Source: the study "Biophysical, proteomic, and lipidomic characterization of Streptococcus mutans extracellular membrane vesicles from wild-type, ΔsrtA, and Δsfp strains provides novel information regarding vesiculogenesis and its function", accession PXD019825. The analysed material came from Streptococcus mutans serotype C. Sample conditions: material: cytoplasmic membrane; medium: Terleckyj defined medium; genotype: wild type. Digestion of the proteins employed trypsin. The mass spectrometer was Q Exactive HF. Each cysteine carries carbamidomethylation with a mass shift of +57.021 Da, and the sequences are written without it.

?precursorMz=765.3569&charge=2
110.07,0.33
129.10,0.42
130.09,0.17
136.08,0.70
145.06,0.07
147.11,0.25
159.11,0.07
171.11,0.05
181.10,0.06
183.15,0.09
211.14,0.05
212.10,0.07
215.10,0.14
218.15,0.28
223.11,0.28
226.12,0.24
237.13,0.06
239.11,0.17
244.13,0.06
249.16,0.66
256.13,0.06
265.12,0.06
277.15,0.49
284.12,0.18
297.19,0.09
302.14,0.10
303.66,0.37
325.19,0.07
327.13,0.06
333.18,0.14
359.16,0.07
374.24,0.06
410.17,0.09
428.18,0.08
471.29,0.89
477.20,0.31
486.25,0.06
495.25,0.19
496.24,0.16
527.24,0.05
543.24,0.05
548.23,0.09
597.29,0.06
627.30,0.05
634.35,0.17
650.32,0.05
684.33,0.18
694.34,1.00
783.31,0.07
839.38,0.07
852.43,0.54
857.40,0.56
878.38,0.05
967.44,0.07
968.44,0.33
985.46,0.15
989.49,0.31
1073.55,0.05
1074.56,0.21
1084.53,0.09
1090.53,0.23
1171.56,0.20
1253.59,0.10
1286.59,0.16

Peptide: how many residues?
It has 14 residues.

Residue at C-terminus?
Lysine, K.

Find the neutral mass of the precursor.
Subtract 1.00728 from the m/z and multiply the result by 2: 1528.699 Da.

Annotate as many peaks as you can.
129.10 y1-H2O; 130.09 y1-NH3; 136.08 imm(Y); 145.06 b2; 147.11 y1; 215.10 internal-VD; 218.15 y2; 226.12 b3-H2O; 244.13 b3; 265.12 internal-TY; 284.12 internal-SVD-H2O; 302.14 internal-SVD; 333.18 y3; 359.16 b4; 428.18 b5-H2O; 477.20 internal-PTYD; 496.24 y4; 527.24 b6-H2O; 548.23 internal-PTYDA; 597.29 y5; 684.33 y12-H2O 2+; 694.34 y6; 839.38 y7-H2O; 857.40 y7; 967.44 y8-H2O; 968.44 y8-NH3; 985.46 y8; 1084.53 y9; 1171.56 y10; 1286.59 y11

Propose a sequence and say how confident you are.
GSVDSVQYPTYDAK 99%

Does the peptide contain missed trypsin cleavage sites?
None were missed.